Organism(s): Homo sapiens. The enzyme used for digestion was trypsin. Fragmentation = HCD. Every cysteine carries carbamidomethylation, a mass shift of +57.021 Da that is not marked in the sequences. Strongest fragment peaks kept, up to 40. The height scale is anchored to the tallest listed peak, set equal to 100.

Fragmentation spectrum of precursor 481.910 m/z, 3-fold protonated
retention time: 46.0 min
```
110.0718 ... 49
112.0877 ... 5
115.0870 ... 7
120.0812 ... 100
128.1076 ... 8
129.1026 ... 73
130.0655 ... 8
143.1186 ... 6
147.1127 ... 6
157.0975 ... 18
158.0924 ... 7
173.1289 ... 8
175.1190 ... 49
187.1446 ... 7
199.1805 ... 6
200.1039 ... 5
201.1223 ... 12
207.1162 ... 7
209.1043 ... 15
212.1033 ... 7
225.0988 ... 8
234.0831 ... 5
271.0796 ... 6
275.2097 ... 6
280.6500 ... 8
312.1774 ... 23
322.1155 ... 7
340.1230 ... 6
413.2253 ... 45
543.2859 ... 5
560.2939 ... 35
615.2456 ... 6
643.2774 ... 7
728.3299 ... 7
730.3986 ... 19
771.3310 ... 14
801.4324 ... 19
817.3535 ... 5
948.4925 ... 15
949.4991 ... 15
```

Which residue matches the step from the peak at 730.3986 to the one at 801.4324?
The residue matching the gap of 71.0338 is alanine (A), residue mass 71.0371.

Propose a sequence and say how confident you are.
  (carb)-LDSHFAGLFTHR | 99%

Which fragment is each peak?
175.1190 is y1, 312.1774 is y2, 413.2253 is y3, 207.1162 is y3(2+), 560.2939 is y4, 280.6500 is y4(2+), 730.3986 is y6, 801.4324 is y7, 948.4925 is y8, 543.2859 is y9(2+), 157.0975 is b1, 643.2774 is b5, 158.0924 is y1-17, 129.1026 is a1, 225.0988 is int SH, 322.1155 is int DSH-18, 340.1230 is int DSH, 110.0718 is imm H, 112.0877 is imm R-17, 120.0812 is imm F, 949.4991 is y8 isotope

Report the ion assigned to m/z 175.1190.
m/z 175.1190 is assigned as y1, that is, the last residue (R), charge 1+.

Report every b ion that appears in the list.
b1 and b5.

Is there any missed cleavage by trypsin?
None present.